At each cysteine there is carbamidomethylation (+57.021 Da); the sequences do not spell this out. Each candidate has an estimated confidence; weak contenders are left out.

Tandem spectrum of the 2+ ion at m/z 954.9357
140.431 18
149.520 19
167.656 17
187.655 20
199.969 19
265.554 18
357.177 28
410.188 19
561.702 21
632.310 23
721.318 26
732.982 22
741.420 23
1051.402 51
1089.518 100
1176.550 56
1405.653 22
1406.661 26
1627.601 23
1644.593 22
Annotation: none
Suggested sequence: not identified
Precursor neutral mass: 1907.857 Da

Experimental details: Sample: Homo sapiens. Sample conditions: material: wound fluid; clinical group: fingertip amputation wound; treatment: silicone finger cap. The enzyme used for digestion was trypsin. MS/MS acquired on Q Exactive HF.